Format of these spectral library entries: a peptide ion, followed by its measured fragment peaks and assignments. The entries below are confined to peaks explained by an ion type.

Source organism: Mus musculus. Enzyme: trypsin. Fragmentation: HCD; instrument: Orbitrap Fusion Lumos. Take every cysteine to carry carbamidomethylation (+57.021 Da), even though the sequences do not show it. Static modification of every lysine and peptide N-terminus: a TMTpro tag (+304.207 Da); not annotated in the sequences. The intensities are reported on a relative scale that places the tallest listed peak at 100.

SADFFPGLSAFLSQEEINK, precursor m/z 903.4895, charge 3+
1151.624:11 <y7>
1026.523:15 <b7>
936.532:9 <y5>
872.447:100 <b5>
844.452:11 <a5>
807.495:11 <y4>
725.380:32 <b4>
678.446:17 <y3>
578.311:22 <b3>
565.362:33 <y2>
451.321:20 <y1>
355.197:6 <int(PGLS)>
305.214:7 <cleaved tag>
268.165:10 <int(PGL)>
155.082:13 <int(PG)>
120.081:16 <imm(F)>
Match confidence: confident, 99%

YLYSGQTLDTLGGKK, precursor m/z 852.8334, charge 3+
1345.695:22 <b9>
1326.835:15 <y7>
1211.808:16 <y6>
1117.590:26 <b7>
1110.750:16 <y5>
1016.537:24 <b6>
997.663:47 <y4>
888.485:15 <b5>
832.465:18 <b4 isotope>
831.458:17 <b4>
744.426:59 <b3>
606.402:34 <y6^2>
581.361:73 <b2>
468.278:100 <b1>
451.320:94 <y1>
440.283:33 <a1>
305.215:71 <cleaved tag>
136.076:28 <imm(Y)>
Match confidence: confident, 99%